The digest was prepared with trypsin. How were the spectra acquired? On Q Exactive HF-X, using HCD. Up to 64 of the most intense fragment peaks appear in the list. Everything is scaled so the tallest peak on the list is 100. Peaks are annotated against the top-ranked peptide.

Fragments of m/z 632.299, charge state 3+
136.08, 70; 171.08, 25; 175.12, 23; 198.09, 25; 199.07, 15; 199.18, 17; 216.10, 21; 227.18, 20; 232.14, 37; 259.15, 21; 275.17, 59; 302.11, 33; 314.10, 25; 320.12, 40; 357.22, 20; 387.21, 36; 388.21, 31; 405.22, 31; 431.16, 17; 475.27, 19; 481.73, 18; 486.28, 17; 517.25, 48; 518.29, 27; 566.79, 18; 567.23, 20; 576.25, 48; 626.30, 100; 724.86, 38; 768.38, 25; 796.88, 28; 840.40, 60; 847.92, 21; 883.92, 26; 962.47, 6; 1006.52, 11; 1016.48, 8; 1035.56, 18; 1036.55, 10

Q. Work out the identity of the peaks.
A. 175.12: y1 +R, 232.14: y2 +G, 475.27: y4 +SR, 962.47: y9, 481.73: y9^2+, 517.25: y10^2+ +A, 566.79: y11^2+ +V, 724.86: y14^2+ +TTN, 768.38: y15^2+ +S, 796.88: y16^2+ +G, 840.40: y17^2+ +S, 883.92: y18^2+ +S, 216.10: b2 +QS, 1016.48: y10-NH3, 198.09: b2-H2O, 199.07: b2-NH3, 626.30: precursor-H2O^3+

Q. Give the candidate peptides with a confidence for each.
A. QSSGSTTNVASTPSDSRGR (0.99)